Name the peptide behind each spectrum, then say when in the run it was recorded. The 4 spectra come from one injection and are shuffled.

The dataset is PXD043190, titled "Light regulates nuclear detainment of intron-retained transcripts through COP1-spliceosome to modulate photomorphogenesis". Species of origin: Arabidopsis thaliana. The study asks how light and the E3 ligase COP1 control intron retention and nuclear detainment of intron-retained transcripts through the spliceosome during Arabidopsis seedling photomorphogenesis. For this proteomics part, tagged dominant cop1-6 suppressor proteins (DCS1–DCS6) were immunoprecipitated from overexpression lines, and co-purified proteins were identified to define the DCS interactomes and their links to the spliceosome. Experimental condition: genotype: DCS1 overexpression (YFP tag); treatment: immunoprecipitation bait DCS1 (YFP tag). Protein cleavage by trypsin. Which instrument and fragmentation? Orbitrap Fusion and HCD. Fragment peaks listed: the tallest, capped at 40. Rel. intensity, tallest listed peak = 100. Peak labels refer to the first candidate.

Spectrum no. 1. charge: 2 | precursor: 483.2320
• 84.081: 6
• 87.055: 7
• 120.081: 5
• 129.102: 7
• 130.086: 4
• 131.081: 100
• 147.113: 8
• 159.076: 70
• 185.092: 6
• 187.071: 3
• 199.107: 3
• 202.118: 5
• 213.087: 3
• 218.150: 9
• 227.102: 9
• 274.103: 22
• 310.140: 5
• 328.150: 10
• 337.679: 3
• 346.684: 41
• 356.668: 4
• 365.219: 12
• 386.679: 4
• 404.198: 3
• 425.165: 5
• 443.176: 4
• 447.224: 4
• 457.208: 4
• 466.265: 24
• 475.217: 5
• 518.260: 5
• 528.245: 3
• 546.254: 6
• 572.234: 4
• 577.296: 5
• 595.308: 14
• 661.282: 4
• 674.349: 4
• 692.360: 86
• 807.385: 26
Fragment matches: imm. K-NH3 = 84.081; imm. F = 120.081; y(1)-H2O = 129.102; y(1)-NH3 = 130.086; a(2) = 131.081; y(1) = 147.113; b(2) = 159.076; internal DP-CO = 185.092; internal AD = 187.071; internal PE-CO = 199.107; internal DP = 213.087; y(2) = 218.150; internal PE = 227.102; b(3) = 274.103; internal PET-H2O = 310.140; internal PET = 328.150; y(6)-H2O^2+ = 337.679; y(6)^2+ = 346.684; y(3) = 365.219; y(7)^2+ = 404.198; internal DPET = 443.176; y(4) = 466.265; internal PETF = 475.217; internal PETFA = 546.254; y(5)-H2O = 577.296; y(5) = 595.308; y(6)-H2O = 674.349; y(6) = 692.360; y(7) = 807.385
Candidates, best first:
- SADPETFAK: 0.99
RT: 27.7 min

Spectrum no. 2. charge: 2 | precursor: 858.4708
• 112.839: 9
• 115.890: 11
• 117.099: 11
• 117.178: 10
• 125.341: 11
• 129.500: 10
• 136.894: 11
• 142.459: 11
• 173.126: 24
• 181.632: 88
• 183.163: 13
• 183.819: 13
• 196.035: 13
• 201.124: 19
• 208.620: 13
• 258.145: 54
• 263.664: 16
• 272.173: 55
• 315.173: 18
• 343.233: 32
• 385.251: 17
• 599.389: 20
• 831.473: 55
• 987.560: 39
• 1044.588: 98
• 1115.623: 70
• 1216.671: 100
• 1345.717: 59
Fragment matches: a(2) = 173.126; b(2) = 201.124; b(3) = 258.145; y(2) = 272.173; y(3) = 385.251; y(5) = 599.389; y(7) = 831.473; y(9) = 987.560; y(10) = 1044.588; y(11) = 1115.623; y(12) = 1216.671; y(13) = 1345.717
Candidates, best first:
- SLGLETAGGVMTTLIPR: 0.99
RT: 108.5 min

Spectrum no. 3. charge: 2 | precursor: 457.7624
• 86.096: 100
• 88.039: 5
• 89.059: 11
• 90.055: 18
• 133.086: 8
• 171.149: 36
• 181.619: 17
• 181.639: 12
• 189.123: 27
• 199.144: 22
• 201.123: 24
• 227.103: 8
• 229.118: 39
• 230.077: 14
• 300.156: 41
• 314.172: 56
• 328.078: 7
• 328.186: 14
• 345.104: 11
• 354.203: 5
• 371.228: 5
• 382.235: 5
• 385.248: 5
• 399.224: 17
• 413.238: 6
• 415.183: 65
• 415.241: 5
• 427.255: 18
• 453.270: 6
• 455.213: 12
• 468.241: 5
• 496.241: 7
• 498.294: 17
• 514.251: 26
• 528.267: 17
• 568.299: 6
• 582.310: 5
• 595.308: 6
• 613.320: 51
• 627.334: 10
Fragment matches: imm. L/I = 86.096; imm. D = 88.039; y(1) = 90.055; a(2) = 171.149; y(2) = 189.123; b(2) = 199.144; internal DL-CO = 201.123; internal DL = 229.118; internal DLA = 300.156; b(3) = 314.172; internal VDL = 328.186; y(4)-H2O = 399.224; internal LADI = 413.238; internal DLAD = 415.183; b(4) = 427.255; b(5) = 498.294; b(6)-H2O = 595.308; b(6) = 613.320
Candidates, best first:
- VVDLADIVA: 0.99
RT: 100.8 min

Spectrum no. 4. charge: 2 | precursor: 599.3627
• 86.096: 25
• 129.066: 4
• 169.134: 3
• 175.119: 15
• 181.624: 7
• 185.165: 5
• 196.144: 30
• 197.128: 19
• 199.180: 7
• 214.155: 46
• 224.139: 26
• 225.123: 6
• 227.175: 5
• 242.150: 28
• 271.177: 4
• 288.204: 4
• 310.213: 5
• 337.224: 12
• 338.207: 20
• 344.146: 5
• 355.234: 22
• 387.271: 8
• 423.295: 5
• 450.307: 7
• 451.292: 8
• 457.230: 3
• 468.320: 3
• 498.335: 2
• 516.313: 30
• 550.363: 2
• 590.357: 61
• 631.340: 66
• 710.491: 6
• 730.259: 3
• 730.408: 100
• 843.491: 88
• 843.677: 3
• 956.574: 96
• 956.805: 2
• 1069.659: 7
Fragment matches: imm. L/I = 86.096; y(1) = 175.119; internal LL-CO = 199.180; a(2) = 214.155; b(2)-H2O = 224.139; b(2)-NH3 = 225.123; internal LL = 227.175; b(2) = 242.150; y(2)-NH3 = 271.177; y(2) = 288.204; b(3)-H2O = 337.224; b(3)-NH3 = 338.207; internal VDE = 344.146; b(3) = 355.234; y(3) = 387.271; b(4)-H2O = 450.307; b(4)-NH3 = 451.292; internal LVDE = 457.230; b(4) = 468.320; y(4) = 516.313; b(5)-NH3 = 550.363; p-H2O^2+ = 590.357; y(5) = 631.340; y(6) = 730.408; y(7) = 843.491; y(8) = 956.574; y(9) = 1069.659
Candidates, best first:
- QLLLVDEVIR: 0.99
RT: 97.7 min